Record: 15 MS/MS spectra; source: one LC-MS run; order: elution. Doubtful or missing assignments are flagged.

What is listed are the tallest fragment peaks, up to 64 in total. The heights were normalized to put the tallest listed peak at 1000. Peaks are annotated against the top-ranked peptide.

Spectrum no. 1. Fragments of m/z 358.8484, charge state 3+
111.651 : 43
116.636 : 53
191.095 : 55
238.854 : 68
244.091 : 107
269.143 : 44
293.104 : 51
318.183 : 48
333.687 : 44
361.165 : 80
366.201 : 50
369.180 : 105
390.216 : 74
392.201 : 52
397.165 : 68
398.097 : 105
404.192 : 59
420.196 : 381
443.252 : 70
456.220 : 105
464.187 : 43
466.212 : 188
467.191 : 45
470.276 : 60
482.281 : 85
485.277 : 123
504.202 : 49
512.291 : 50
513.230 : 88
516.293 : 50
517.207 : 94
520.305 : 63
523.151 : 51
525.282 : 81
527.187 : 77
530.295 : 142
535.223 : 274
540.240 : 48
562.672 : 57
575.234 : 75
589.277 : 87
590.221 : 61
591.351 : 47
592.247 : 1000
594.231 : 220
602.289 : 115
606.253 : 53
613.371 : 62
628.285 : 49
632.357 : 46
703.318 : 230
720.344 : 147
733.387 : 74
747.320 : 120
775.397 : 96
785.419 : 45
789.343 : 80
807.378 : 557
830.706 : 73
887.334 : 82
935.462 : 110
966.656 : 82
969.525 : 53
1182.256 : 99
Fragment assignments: y8++ at 404.192, y4 at 420.196, y5 at 535.223, y6-NH3 at 575.234, y6 at 592.247, y7-NH3 at 703.318, y7 at 720.344, y8 at 807.378
Peptide call: PAVSKGDGMRG
Est. probability: 0.98

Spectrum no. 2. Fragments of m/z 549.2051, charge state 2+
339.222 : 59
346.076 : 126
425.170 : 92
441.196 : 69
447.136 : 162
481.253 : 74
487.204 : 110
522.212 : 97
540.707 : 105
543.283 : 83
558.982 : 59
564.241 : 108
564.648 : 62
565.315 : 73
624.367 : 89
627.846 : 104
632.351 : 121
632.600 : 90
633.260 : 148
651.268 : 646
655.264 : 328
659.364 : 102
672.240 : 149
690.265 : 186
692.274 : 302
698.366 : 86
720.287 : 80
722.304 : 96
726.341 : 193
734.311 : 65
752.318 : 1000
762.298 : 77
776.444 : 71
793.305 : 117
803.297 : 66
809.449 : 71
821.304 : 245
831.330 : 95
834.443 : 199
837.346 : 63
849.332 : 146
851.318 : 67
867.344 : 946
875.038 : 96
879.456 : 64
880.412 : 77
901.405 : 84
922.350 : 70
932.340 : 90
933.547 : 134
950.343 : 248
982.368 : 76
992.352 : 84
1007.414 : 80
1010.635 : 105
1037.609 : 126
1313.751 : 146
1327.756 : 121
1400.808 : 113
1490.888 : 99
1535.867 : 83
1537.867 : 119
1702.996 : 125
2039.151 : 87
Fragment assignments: y7-H2O++ at 425.170, b4 at 447.136, y4 at 564.241, y5-H2O at 633.260, y5 at 651.268, b6 at 690.265, y6-H2O at 734.311, y6 at 752.318, a7 at 793.305, b7-H2O at 803.297, b7 at 821.304, y7-H2O at 849.332, y7 at 867.344, a8 at 922.350, b8-H2O at 932.340, b8 at 950.343, y8 at 982.368
Peptide call: DDDTSRMEE
Est. probability: 0.99

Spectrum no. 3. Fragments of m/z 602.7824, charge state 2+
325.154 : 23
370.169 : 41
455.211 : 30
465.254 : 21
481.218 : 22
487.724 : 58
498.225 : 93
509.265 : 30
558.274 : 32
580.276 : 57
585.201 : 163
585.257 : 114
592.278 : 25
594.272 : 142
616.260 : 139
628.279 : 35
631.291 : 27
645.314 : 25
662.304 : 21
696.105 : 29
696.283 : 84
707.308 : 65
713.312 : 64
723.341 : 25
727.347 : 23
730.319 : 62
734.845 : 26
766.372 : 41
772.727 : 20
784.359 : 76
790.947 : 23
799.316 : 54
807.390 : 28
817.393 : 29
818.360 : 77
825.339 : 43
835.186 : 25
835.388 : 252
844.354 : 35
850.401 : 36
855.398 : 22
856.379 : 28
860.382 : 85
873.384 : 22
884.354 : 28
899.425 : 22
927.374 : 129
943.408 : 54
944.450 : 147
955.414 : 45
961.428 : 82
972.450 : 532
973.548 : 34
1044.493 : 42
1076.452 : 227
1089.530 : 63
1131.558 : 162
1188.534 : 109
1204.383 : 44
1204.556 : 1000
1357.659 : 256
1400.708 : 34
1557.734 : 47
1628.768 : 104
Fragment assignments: y3 at 370.169, y9++ at 481.218, y5 at 498.225, y6 at 585.257, y7-NH3 at 696.283, y7 at 713.312, a8 at 807.390, b8-NH3 at 818.360, b8 at 835.388, y8 at 860.382, a9 at 944.450, b9-NH3 at 955.414, y9 at 961.428, b9 at 972.450, y10 at 1076.452, precursor at 1204.556
Peptide call: KDTFQSGAHVD
Est. probability: 0.99

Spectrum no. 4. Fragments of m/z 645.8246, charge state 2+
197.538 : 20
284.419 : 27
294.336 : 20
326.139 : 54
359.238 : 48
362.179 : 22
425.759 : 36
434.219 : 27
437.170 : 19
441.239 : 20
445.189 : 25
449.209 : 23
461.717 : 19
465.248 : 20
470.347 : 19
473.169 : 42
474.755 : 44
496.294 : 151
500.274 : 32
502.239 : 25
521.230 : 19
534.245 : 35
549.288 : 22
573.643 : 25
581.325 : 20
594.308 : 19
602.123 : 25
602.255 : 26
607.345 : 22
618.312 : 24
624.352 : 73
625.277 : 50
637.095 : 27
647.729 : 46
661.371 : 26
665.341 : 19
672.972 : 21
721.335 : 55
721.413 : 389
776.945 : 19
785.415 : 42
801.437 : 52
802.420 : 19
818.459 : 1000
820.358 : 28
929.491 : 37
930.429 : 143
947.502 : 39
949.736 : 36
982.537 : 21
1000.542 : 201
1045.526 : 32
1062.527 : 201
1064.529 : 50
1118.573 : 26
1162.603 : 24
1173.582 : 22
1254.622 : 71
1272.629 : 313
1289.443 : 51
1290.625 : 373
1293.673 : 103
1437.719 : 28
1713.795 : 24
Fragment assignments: y3 at 359.238, y8-H2O++ at 465.248, y4 at 496.294, y5 at 624.352, y6 at 721.413, y7-NH3 at 801.437, y7 at 818.459, y8-H2O at 929.491, y8 at 947.502, y9 at 1062.527
Peptide call: EVDEPPQHALR
Est. probability: 0.99

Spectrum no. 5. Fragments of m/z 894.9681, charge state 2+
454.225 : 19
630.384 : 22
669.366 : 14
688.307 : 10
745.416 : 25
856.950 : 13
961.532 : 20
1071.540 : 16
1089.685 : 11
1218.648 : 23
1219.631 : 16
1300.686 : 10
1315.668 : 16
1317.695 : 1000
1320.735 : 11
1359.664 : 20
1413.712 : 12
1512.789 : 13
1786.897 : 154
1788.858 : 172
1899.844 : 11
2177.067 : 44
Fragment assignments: none
Peptide call: no reliable match

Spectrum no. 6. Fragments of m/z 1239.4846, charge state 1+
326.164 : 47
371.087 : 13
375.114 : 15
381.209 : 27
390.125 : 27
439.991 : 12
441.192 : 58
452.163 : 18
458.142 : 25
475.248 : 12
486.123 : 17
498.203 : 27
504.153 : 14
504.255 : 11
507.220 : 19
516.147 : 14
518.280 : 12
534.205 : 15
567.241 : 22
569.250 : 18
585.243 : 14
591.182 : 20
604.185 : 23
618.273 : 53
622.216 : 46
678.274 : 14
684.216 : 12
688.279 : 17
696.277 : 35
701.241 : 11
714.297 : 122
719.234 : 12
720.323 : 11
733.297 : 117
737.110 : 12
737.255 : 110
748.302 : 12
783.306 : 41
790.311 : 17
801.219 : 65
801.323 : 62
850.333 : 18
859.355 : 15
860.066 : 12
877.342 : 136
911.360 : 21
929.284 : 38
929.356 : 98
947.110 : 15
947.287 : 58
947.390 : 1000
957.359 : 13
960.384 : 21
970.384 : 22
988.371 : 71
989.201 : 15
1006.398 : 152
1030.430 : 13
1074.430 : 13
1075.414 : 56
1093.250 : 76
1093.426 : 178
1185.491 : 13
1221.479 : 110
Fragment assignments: int. DDGS at 375.114, int. PIDD at 441.192, b5 at 618.273, y6 at 622.216, y7-H2O at 719.234, b6 at 733.297, y7 at 737.255, b7 at 790.311, y8 at 850.333, b8-H2O at 859.355, b8 at 877.342, y9 at 947.390, b9-H2O at 988.371, b9 at 1006.398, b10-H2O at 1075.414, b10 at 1093.426, precursor-H2O at 1221.479
Peptide call: YEPIDDGSESQ
Est. probability: 0.90

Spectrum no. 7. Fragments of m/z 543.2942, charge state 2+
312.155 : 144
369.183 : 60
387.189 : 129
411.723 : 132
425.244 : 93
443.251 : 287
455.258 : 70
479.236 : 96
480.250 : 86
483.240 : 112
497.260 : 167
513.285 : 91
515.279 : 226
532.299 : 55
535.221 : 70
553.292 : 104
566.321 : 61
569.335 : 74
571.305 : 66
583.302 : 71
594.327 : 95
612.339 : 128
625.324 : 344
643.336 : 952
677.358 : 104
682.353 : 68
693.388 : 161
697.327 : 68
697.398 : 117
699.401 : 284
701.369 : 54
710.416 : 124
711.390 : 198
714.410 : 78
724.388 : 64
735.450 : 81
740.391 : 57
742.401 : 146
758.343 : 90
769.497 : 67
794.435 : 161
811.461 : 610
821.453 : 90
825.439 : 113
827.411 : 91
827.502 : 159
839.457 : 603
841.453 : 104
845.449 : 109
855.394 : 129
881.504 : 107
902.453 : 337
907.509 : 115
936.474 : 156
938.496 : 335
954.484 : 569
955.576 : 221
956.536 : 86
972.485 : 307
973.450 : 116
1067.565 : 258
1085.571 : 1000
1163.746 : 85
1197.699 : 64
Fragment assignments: int. PVD at 312.155, b3 at 387.189, b7-NH3++ at 411.723, y4 at 443.251, b4 at 515.279, y5-H2O at 553.292, y5 at 571.305, b5-H2O at 625.324, b5 at 643.336, y6 at 699.401, b6 at 740.391, a7 at 811.461, b7-H2O at 821.453, y7 at 827.502, b7 at 839.457, b8-H2O at 936.474, b8 at 954.484, y8 at 956.536, precursor at 1085.571
Peptide call: (ac)-SEKKQPVDL
Est. probability: 0.99

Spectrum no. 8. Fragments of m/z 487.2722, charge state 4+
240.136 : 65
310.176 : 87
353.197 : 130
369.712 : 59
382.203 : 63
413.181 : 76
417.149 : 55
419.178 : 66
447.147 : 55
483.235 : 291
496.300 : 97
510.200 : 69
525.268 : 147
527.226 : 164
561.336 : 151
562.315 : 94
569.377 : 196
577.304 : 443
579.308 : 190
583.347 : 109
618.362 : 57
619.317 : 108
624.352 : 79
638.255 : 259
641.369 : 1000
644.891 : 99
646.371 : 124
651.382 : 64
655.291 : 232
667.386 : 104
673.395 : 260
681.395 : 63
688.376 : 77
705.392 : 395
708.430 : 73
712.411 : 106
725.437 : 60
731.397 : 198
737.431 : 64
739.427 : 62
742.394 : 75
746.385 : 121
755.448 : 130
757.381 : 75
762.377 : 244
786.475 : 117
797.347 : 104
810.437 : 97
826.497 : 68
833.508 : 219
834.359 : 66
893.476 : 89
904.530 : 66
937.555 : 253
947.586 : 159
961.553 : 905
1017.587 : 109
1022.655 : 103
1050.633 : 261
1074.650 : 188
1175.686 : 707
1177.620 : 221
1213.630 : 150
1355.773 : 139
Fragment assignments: y2 at 310.176, b6++ at 369.712, y3 at 413.181, int. AQNC at 417.149, y4-NH3 at 510.200, y4 at 527.226, b5-NH3 at 624.352, y5-NH3 at 638.255, b5 at 641.369, y5 at 655.291, y7 at 797.347, b15-NH3++ at 810.437, b9 at 1050.633
Peptide call: RQKLDPKIAVAAQNCYK
Est. probability: 0.99

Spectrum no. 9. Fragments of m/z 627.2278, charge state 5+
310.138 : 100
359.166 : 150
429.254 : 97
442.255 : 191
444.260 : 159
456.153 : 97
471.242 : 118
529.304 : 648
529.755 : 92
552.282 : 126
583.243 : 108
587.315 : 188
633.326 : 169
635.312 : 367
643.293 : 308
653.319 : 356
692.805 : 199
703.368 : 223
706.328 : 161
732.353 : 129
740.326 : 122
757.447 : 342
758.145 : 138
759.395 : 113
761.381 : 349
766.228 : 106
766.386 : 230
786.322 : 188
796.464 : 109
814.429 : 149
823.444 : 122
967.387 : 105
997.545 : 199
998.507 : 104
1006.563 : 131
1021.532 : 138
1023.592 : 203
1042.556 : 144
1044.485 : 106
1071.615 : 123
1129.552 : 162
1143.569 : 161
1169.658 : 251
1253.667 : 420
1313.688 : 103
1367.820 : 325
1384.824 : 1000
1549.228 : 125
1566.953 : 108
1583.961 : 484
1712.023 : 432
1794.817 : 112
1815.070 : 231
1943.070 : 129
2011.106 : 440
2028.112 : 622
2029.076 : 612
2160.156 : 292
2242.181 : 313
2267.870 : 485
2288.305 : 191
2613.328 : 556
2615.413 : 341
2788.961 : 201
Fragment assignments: none
Peptide call: not identified

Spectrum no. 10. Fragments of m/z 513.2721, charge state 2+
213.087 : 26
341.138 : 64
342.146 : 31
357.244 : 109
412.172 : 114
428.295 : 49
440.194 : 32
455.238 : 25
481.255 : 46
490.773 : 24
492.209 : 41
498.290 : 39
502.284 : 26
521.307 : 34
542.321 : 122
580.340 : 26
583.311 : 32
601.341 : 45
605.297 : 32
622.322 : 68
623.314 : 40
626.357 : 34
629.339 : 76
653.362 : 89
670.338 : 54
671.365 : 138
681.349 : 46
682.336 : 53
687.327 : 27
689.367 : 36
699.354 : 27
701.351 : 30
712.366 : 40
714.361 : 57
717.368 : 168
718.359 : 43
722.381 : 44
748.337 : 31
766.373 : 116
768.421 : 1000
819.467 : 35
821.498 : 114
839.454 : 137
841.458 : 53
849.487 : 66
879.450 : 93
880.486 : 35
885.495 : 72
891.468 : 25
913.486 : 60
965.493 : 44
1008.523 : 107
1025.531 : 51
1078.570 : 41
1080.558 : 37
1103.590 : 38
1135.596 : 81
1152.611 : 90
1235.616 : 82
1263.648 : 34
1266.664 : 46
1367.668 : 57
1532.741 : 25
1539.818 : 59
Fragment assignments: y3 at 357.244, y4 at 428.295, y5 at 542.321, y6-H2O at 653.362, y6 at 671.365, b7-H2O at 748.337, y7 at 768.421, y8 at 839.454, b8 at 879.450, precursor at 1025.531
Peptide call: WAPENAPLK
Est. probability: 0.99

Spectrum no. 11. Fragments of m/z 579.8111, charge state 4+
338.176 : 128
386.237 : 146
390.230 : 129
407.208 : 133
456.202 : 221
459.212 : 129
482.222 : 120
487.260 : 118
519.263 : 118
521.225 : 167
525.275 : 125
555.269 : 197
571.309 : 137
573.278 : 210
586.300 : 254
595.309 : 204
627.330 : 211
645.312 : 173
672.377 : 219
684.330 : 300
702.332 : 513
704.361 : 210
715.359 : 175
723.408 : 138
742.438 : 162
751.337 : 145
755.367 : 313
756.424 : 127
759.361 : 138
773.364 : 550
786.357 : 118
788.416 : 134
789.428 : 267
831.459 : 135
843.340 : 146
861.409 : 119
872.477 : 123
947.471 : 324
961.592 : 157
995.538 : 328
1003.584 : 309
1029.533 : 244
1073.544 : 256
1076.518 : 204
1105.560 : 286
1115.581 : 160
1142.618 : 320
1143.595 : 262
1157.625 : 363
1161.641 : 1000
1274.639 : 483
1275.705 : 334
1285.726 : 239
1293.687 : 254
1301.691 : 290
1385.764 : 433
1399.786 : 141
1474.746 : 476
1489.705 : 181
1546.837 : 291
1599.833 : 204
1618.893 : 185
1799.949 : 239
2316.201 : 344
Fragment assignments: none
Peptide call: unidentified

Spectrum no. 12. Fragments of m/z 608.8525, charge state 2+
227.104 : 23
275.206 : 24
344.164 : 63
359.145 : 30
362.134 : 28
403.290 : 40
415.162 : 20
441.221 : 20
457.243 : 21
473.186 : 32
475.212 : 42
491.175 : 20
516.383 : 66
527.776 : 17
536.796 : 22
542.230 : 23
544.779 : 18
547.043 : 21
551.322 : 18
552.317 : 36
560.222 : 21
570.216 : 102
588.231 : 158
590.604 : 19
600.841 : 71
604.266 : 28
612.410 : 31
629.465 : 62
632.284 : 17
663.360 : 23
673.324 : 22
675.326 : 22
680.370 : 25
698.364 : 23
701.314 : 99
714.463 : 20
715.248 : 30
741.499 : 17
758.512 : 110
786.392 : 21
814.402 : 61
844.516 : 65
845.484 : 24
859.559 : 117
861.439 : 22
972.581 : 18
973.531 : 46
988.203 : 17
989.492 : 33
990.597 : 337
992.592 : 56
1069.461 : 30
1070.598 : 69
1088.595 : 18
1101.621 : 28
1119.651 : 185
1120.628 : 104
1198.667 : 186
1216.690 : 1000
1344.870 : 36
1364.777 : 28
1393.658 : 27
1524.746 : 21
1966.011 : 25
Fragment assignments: b2 at 227.104, y2 at 275.206, int. EMT at 362.134, y4 at 516.383, y9-H2O++ at 551.322, b5-H2O at 570.216, b5 at 588.231, y5 at 629.465, a6 at 673.324, b6 at 701.314, y6-NH3 at 741.499, y6 at 758.512, b7 at 814.402, y7 at 859.559, y8-H2O at 972.581, y8 at 990.597, b9 at 1070.598, y9-H2O at 1101.621, y9 at 1119.651, precursor at 1216.690
Peptide call: PEMTEILKKK
Est. probability: 0.99

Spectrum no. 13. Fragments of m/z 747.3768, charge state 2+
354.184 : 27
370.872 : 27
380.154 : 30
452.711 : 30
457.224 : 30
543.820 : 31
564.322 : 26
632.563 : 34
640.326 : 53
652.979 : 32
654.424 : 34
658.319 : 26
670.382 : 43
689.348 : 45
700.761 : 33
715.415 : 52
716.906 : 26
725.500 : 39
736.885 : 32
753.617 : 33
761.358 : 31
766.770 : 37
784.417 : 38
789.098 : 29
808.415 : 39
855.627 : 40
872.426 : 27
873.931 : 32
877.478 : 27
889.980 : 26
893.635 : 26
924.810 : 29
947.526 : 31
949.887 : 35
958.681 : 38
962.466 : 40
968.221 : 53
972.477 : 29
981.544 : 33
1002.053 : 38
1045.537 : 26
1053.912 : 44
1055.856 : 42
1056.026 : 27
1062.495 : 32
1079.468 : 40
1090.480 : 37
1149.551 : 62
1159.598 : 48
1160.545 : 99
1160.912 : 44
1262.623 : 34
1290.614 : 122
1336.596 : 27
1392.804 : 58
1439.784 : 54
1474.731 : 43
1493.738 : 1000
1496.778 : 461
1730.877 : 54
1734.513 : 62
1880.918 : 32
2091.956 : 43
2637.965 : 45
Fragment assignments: b4 at 457.224, y12++ at 640.326, b8 at 872.426, y12-NH3 at 1262.623, b12 at 1290.614, precursor at 1493.738
Peptide call: VDEIMRAGMSSLKG
Est. probability: 0.65

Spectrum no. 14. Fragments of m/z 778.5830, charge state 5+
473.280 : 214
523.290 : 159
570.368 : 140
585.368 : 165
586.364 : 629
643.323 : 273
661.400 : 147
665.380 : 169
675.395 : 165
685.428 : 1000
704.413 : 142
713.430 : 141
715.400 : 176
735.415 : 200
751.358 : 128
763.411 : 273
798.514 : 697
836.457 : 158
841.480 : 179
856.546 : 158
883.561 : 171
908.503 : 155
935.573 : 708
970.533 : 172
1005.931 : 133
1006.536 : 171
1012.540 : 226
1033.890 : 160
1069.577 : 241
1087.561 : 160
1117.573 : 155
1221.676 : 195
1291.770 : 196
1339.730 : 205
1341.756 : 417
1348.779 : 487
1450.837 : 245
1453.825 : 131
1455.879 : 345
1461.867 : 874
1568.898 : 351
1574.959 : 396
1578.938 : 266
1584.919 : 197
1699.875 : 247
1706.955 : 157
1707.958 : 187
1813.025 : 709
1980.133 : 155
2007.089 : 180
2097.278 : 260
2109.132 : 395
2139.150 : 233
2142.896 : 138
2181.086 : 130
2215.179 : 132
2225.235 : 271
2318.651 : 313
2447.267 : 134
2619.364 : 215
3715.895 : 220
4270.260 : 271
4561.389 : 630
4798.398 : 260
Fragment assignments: none
Peptide call: unknown

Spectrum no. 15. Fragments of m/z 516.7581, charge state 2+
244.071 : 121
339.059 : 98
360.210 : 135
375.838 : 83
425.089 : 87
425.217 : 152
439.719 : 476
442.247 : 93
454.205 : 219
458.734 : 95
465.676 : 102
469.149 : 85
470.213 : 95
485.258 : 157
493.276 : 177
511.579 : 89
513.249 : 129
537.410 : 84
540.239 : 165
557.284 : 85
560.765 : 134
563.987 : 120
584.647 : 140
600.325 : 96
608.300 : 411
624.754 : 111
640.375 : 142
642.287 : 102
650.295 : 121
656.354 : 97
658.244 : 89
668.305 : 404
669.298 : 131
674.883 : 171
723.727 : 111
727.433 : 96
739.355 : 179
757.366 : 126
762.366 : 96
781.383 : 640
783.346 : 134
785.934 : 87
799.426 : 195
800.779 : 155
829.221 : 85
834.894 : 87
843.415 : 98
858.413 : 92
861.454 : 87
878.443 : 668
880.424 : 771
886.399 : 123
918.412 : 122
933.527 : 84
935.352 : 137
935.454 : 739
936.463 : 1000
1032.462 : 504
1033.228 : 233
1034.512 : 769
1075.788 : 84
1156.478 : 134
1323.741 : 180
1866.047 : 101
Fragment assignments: y3 at 425.217, y7++ at 439.719, b5 at 493.276, y4 at 540.239, b6 at 608.300, y5-H2O at 650.295, y5 at 668.305, b7 at 739.355, y6 at 781.383, a8 at 858.413, y7 at 878.443, b8 at 886.399, y8-NH3 at 918.412, y8 at 935.454
Peptide call: PGPLQDMFK
Est. probability: 0.99

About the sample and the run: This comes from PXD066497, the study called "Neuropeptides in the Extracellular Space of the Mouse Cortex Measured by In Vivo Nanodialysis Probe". Sample source (organism): Mus musculus. Dialysate: collected in capillaries, C18 ZipTip cleanup. Tissue: three-step extraction (water, acidified acetone, 0.25% formic acid). nanoElute C18 column (75 µm x 150 mm), 0.1% formic acid/acetonitrile gradient, timsTOF Pro, DDA-PASEF or PRM-PASEF. The peptides went into the measurement without being digested by a protease. Source instrument: timsTOF Pro.